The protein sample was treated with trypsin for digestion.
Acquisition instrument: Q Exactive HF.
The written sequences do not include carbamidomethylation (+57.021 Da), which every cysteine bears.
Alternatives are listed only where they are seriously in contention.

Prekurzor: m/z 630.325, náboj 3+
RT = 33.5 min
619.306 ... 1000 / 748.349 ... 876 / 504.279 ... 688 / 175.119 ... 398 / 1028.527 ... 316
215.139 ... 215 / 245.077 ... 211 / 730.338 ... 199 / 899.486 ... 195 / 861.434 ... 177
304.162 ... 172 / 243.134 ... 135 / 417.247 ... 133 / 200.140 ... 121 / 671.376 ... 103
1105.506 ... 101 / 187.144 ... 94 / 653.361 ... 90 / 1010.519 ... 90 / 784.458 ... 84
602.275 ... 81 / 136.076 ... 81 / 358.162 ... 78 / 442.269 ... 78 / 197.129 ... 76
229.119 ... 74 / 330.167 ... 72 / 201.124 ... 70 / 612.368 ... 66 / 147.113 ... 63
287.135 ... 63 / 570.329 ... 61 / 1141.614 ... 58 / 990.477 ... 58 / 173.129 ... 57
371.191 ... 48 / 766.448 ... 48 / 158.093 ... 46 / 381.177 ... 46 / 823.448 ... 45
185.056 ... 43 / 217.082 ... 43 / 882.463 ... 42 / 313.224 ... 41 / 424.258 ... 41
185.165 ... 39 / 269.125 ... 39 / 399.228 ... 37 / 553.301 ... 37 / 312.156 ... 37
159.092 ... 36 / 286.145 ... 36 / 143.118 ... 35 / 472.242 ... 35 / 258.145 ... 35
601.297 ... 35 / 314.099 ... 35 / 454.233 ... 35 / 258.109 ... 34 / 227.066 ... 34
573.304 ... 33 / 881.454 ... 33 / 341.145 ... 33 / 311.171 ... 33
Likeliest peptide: AKLEQTLDELEDSLER
Probability: 99%
Not ruled out: none close
Elemental formula: C79H133N21O32 | Calculated mass: 1887.9426 Da | Backbone bonds with an ion: 14 of 15 | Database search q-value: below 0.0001 | Precursor neutral mass: 1887.953 Da | Order taken from the database: A1-K2
Marked peaks:
619.306 ... 1000 <y5+> / 748.349 ... 876 <y6+> / 504.279 ... 688 <y4+> / 175.119 ... 398 <y1+> / 1028.527 ... 316 <b9+>
215.139 ... 215 <internal TL> / 245.077 ... 211 <internal DE> / 730.338 ... 199 <y6-H2O+> / 899.486 ... 195 <b8+> / 861.434 ... 177 <y7+>
304.162 ... 172 <y2+> / 243.134 ... 135 <internal LE> / 417.247 ... 133 <y3+> / 200.140 ... 121 <b2+> / 671.376 ... 103 <b6+>
1105.506 ... 101 <y9+> / 187.144 ... 94 <internal TL-CO> / 653.361 ... 90 <b6-H2O+> / 1010.519 ... 90 <b9-H2O+> / 784.458 ... 84 <b7+>
602.275 ... 81 <y5-NH3+> / 136.076 ... 81 <unknown> / 358.162 ... 78 <internal LDE> / 442.269 ... 78 <b4+> / 197.129 ... 76 <internal TL-H2O>
229.119 ... 74 <internal LD> / 330.167 ... 72 <internal TLD> / 201.124 ... 70 <internal SL> / 612.368 ... 66 <unknown> / 147.113 ... 63 <unknown>
287.135 ... 63 <y2-NH3+> / 570.329 ... 61 <b5+> / 1141.614 ... 58 <b10+> / 990.477 ... 58 <y8+> / 173.129 ... 57 <internal SL-CO>
371.191 ... 48 <internal LEQ> / 766.448 ... 48 <b7-H2O+> / 158.093 ... 46 <y1-NH3+> / 381.177 ... 46 <unknown> / 823.448 ... 45 <unknown>
185.056 ... 43 <unknown> / 217.082 ... 43 <internal DE-CO> / 882.463 ... 42 <b8-NH3+> / 313.224 ... 41 <b3+> / 424.258 ... 41 <b4-H2O+>
185.165 ... 39 <unknown> / 269.125 ... 39 <unknown> / 399.228 ... 37 <unknown> / 553.301 ... 37 <b5-NH3+> / 312.156 ... 37 <internal TLD-H2O>
159.092 ... 36 <unknown> / 286.145 ... 36 <unknown> / 143.118 ... 35 <unknown> / 472.242 ... 35 <internal LEQT> / 258.145 ... 35 <unknown>
601.297 ... 35 <y5-H2O+> / 314.099 ... 35 <unknown> / 454.233 ... 35 <unknown> / 258.109 ... 34 <internal EQ> / 227.066 ... 34 <internal DE-H2O>
573.304 ... 33 <unknown> / 881.454 ... 33 <unknown> / 341.145 ... 33 <unknown> / 311.171 ... 33 <unknown>